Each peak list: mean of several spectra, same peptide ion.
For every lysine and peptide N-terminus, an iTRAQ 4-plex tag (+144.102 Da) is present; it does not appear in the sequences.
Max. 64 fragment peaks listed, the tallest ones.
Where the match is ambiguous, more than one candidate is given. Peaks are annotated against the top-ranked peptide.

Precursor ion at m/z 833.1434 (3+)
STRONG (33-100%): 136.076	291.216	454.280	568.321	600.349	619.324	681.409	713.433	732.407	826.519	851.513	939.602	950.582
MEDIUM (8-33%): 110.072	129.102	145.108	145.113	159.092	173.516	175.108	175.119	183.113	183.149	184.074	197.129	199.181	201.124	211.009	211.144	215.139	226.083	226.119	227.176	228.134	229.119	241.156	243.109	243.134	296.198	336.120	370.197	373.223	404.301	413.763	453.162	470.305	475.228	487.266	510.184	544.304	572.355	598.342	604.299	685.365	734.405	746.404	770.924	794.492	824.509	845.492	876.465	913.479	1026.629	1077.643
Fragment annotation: 291.216 y1, 454.280 y2, 568.321 y3, 681.409 y4, 794.492 y5, 851.513 y6, 950.582 y7, 373.223 b2, 487.266 b3, 600.349 b4, 713.433 b5, 826.519 b6, 939.602 b7, 1026.629 b8, 572.355 a4, 183.113 internal-LS-H2O, 199.181 internal-LI-CO, 201.124 internal-LS, 227.176 internal-LI, 228.134 internal-NL, 336.120 internal-YDG, 453.162 internal-SSYD, 136.076 imm(Y), 145.108 intact tag
Assignment: LDNLILLSSYDGVVGLLNYK (confident, 99%)
Backbone bonds with an ion: 14 of 19
Order taken from the database: L1-D2, S9-V13

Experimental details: The origin of the sample is Plasmodium falciparum. Fragmented using HCD.